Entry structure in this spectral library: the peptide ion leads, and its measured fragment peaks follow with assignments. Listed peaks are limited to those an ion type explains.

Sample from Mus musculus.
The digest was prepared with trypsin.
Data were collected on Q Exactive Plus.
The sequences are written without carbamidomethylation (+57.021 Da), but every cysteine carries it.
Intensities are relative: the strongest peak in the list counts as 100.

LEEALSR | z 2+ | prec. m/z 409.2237
	84.045:3 = immonium E-H2O
	86.097:100 = immonium L/I
	102.055:7 = immonium E
	173.091:1 = internal-EA-CO
	173.128:1 = internal-LS-CO
	175.118:10 = y1
	201.086:1 = internal-EA
	201.123:1 = internal-LS
	215.138:36 = a2
	243.133:15 = b2
	245.123:4 = y2-NH3
	262.150:6 = y2
	358.204:2 = y3-NH3
	375.234:7 = y3
	446.271:17 = y4
	557.299:5 = y5-H2O
	575.312:42 = y5
	686.343:3 = y6-H2O
	704.354:18 = y6
Match probability: 99%

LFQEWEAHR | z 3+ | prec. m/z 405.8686
	84.045:18 = immonium E-H2O
	86.097:100 = immonium L/I
	101.071:14 = immonium Q
	102.055:10 = immonium E
	110.071:8 = immonium H
	112.087:2 = immonium R-NH3
	120.081:100 = immonium F
	156.592:2 = y2²⁺
	159.091:26 = immonium W
	175.118:33 = y1
	192.110:2 = y3²⁺
	230.113:6 = internal-QE-CO
	233.164:31 = a2
	240.096:9 = internal-QE-H2O
	258.107:7 = internal-QE
	261.158:3 = b2
	276.133:11 = internal-FQ
	295.151:3 = y2-NH3
	312.177:14 = y2
	341.159:8 = y5-NH3²⁺
	349.671:3 = y5²⁺
	366.184:2 = y3-NH3
	383.214:29 = y3
	469.217:21 = y7-H2O²⁺
	469.711:21 = y7-NH3²⁺
	494.244:6 = y4-H2O
	512.256:26 = y4
	698.335:31 = y5
	809.365:2 = y6-H2O
	827.378:27 = y6
	938.402:4 = y7-NH3
Match probability: 99%

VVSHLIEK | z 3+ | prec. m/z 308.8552
	72.081:100 = immonium V
	84.081:14 = immonium K-NH3
	86.097:31 = immonium L/I
	102.055:3 = immonium E
	110.071:8 = immonium H
	129.102:13 = y1-H2O
	130.086:9 = y1-NH3
	147.112:13 = y1
	171.149:8 = a2
	197.104:3 = internal-SH-CO
	215.139:3 = internal-IE-CO
	223.154:2 = internal-HL-CO
	225.098:11 = internal-SH
	227.175:2 = internal-LI
	243.133:2 = internal-IE
	251.149:3 = internal-HL
	258.145:5 = y2-H2O
	276.155:4 = y2
	306.156:2 = internal-VSH-H2O
	320.195:11 = y5²⁺
	324.166:4 = internal-VSH
	338.182:9 = internal-SHL
	354.707:2 = y6-H2O²⁺
	363.710:11 = y6²⁺
	389.240:4 = y3
	413.245:3 = y7²⁺
	437.250:3 = internal-VSHL
	451.264:3 = internal-SHLI
	493.277:2 = internal-HLIE
	502.318:7 = y4
	639.382:2 = y5
	726.414:4 = y6
Match probability: 99%

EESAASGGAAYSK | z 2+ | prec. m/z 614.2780
	102.055:21 = a1
	129.066:4 = internal-GA
	129.102:18 = y1-H2O
	130.085:6 = y1-NH3
	131.081:13 = internal-SA-CO
	136.076:6 = immonium Y
	147.113:19 = y1
	159.076:23 = internal-SA
	212.102:4 = internal-SAA-H2O
	216.134:5 = y2-H2O
	230.112:6 = internal-SAA
	231.097:48 = a2
	234.145:27 = y2
	241.081:38 = b2-H2O
	251.103:3 = internal-YS
	257.124:5 = internal-GGAA
	259.092:32 = b2
	328.113:49 = b3-H2O
	346.123:5 = b3
	397.210:37 = y3
	399.152:36 = b4-H2O
	417.163:4 = b4
	468.247:22 = y4
	470.187:11 = b5-H2O
	539.283:4 = y5
	596.306:15 = y6
	653.324:53 = y7
	722.344:4 = y8-H2O
	740.357:100 = y8
	793.378:5 = y9-H2O
	811.393:73 = y9
	882.433:19 = y10
	969.459:37 = y11
Match probability: 99%